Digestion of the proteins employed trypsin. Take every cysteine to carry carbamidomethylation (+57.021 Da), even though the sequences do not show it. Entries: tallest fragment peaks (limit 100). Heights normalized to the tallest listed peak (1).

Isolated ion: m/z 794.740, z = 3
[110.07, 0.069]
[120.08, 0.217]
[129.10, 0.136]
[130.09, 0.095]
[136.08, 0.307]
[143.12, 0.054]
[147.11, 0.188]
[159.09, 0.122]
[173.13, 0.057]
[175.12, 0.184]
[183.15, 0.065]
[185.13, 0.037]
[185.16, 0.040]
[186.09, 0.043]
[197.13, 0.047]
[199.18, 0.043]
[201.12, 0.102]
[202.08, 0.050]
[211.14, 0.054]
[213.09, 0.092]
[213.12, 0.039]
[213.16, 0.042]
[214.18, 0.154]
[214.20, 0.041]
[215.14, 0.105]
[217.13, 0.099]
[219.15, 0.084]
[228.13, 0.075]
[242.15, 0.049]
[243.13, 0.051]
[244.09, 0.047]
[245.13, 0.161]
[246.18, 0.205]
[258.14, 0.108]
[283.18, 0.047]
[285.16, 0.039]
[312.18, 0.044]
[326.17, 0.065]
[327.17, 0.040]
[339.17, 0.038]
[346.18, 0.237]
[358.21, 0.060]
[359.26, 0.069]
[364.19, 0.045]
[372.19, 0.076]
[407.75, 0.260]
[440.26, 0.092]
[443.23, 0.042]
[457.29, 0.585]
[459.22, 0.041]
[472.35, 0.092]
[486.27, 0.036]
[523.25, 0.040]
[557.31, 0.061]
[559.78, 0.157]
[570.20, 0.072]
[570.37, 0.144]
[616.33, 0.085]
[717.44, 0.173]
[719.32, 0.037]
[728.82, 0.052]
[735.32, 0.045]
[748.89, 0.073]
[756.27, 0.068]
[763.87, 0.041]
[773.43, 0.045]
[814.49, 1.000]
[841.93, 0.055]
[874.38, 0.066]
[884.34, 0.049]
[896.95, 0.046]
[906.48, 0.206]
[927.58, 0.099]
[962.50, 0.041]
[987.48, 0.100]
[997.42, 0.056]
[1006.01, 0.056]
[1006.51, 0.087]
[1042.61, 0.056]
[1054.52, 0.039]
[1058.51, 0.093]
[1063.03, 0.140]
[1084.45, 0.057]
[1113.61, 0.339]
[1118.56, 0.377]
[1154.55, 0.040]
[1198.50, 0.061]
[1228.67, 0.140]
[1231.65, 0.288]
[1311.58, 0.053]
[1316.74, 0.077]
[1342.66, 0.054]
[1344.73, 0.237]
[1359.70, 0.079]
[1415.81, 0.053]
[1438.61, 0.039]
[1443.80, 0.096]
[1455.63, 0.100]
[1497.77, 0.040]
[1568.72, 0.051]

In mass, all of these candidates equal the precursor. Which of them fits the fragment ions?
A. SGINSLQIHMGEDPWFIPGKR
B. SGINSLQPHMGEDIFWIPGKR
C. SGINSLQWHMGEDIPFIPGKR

C fits best.

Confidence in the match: 99%
Interpreted peaks:
- 814.49: y7
- 457.29: y4
- 407.75: y7 2+
- 120.08: imm F
- 175.12: y1
- 717.44: y6
- 570.37: y5
- 1063.03: y18 2+
- 1228.67: y11
- 159.09: imm W
- 258.14: b3
- 1455.63: b13
- 927.58: y8
- 440.26: y4-NH3
- 1006.51: y17 2+ M+1
- 1359.70: y12
- 372.19: b4
- 748.89: y13 2+
- 110.07: imm H
- 326.17: DIP internal
- 358.21: IPF internal
- 1006.01: y17 2+
- 1042.61: y9
- 841.93: y14 2+
- 1568.72: b14
- 283.18: PGK internal
- 896.95: y15-H2O 2+
- 443.23: NSLQ internal
- 962.50: y16 2+
- 459.22: b5
- 1154.55: b10
- 1054.52: y18-NH3 2+
- 285.16: GIN internal
- 1438.61: b13-NH3
- 719.32: b13-H2O 2+